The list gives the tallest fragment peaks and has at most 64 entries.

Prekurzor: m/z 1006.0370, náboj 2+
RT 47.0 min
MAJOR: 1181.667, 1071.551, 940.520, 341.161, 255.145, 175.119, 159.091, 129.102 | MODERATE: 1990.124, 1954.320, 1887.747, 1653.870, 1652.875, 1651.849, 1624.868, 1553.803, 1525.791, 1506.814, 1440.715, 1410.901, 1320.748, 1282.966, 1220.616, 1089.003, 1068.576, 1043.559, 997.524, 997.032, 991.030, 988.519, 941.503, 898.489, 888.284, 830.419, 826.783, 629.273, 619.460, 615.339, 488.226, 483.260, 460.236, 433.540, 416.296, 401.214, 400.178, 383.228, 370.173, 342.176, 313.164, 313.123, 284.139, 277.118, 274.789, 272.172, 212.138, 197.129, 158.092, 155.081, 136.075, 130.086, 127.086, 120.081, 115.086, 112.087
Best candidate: GPWFWRLQPSGQLVSPR (very high)
Modifications: none
Elemental formula: C95H139N27O22
Precursor mass error: +0.3 ppm
Share of listed intensity explained: 63%
Cleavages seen: 11 of 16
Precursor neutral mass: 2010.059 Da
Fragment matches: 112.087 -> imm R-17; 120.081 -> imm F; 127.086 -> a(2); 155.081 -> b(2); 158.092 -> y(1)-17; 159.091 -> imm W; 175.119 -> y(1); 255.145 -> y(2)-17; 272.172 -> y(2); 284.139 -> int. PW; 313.164 -> a(3); 341.161 -> b(3); 342.176 -> y(3)-17; 370.173 -> int. QPSG; 460.236 -> a(4); 488.226 -> b(4); 830.419 -> b(6); 940.520 -> y(9); 997.032 -> precursor-18^2; 997.524 -> precursor-17^2; 1043.559 -> a(8); 1068.576 -> y(10); 1071.551 -> b(8); 1181.667 -> y(11); 1320.748 -> y(12)-17; 1440.715 -> b(12); 1506.814 -> y(13)-17; 1553.803 -> b(13); 1624.868 -> a(14); 1652.875 -> b(14); 1653.870 -> y(14)-17

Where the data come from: Experimental condition: run type: standard. The fragmentation method was HCD. Source: synthetic peptides.